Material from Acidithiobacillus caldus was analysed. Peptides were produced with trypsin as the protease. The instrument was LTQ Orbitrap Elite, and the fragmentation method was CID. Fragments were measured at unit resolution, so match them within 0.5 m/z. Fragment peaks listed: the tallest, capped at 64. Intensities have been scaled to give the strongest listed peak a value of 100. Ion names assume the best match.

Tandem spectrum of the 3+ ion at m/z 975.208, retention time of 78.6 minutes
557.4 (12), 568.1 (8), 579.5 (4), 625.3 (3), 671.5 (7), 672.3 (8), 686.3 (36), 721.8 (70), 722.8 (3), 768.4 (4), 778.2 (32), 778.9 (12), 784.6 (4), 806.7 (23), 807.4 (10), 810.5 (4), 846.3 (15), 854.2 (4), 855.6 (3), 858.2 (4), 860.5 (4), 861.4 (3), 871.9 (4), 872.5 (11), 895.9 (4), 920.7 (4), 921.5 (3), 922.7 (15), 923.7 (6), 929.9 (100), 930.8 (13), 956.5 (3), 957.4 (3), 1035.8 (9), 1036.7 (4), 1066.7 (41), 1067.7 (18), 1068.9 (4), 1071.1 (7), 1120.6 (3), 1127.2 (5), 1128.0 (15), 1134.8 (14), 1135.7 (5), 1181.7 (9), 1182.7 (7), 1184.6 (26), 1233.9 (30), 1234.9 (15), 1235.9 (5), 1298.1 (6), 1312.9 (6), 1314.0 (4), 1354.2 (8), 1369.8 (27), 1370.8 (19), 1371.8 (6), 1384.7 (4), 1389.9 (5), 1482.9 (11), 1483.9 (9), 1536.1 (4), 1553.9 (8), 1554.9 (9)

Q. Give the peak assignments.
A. y5 (557.4); y6 +N (671.5); y7 +L (784.6); y8 +A (855.6); y10 +PN (1066.7); y11 +D (1181.7); y12 +M (1312.9); y13 +G (1369.8); y14 +I (1482.9); y15 +A (1553.9); y16^2 +H (846.3); b5 (579.5); b8 +PMD (922.7); b9 +I (1035.8); b10 +V (1134.8); b10^2 (568.1); b11 +V (1233.9); b12^2 +H (686.3); b13^2 +A (721.8); b14 +I (1554.9); b14^2 (778.2); b15^2 +G (806.7); b17^2 +MD (929.9); b21^2 (1127.2); b22^2 +N (1184.6); b25^2 +PEI (1354.2); b8 M+1 (923.7); b9 M+1 (1036.7); y10 M+1 (1067.7); b10 M+1 (1135.7); y11 M+1 (1182.7); b11 M+1 (1234.9); y12 M+1 (1314.0); y14 M+1 (1483.9)

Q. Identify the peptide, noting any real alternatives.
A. RPIVIPMDIVVHAIGMDPNALNPEIAK
Probability: 0.99